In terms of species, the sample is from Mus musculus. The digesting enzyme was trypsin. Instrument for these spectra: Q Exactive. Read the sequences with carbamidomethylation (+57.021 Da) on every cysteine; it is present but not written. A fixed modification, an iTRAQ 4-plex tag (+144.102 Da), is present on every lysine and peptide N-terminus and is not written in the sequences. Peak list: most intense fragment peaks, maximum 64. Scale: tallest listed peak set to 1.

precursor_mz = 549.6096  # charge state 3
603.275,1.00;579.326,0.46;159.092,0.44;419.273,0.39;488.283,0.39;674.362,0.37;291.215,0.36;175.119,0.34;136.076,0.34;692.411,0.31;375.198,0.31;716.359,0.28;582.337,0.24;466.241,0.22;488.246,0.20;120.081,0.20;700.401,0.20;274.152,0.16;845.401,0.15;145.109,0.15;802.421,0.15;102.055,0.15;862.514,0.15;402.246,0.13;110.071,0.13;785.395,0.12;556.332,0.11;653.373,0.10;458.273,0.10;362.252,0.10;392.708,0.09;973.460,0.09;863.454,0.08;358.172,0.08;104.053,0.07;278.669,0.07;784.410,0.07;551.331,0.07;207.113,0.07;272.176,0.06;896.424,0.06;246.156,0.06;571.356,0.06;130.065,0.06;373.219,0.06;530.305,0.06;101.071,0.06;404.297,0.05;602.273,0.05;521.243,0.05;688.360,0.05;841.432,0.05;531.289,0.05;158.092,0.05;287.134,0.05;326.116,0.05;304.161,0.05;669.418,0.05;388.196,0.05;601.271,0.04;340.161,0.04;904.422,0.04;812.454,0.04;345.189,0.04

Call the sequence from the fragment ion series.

The neutral mass of the precursor (m/z 549.6096, 3+) is 1645.807 Da.

y series | from C-terminus | start H2O + H+ (19.018):
y1 175.119: +156.101 = R
y2 304.161: +129.042 = E
y3 375.198: +71.037 = A
y4 488.283: +113.085 = L/I
y5 674.362: +186.079 = W
y6 802.421: +128.059 = Q
From: last y ion; to: whole peptide (MH+); difference: 844.39 = a gap, left open

For the b series, read from the N-terminus and start from a proton (1.007):
b1 274.152: +273.145 = E with the terminal +144.10
b2 373.219: +99.067 = V
b3 488.246: +115.027 = D
b4 603.275: +115.029 = D
b5 716.359: +113.084 = L/I
b6 845.401: +129.042 = E
b7 973.460: +128.059 = Q

It matches EVDDLEQWIAER, which is 1645.807 Da by calculation. Note that the steps do not separate L from I.

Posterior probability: 99%
Annotated peaks: 175.119 -> y_1, 304.161 -> y_2, 375.198 -> y_3, 488.283 -> y_4, 674.362 -> y_5, 802.421 -> y_6, 274.152 -> b_1, 373.219 -> b_2, 488.246 -> b_3, 603.275 -> b_4, 716.359 -> b_5, 845.401 -> b_6, 973.460 -> b_7, 158.092 -> y_1-NH3, 287.134 -> y_2-NH3, 358.172 -> y_3-NH3, 784.410 -> y_6-H2O, 785.395 -> y_6-NH3, 392.708 -> y_6-H2O++, 246.156 -> a_1, 688.360 -> a_5, 101.071 -> immonium Q, 102.055 -> immonium E, 159.092 -> immonium W, 145.109 -> whole tag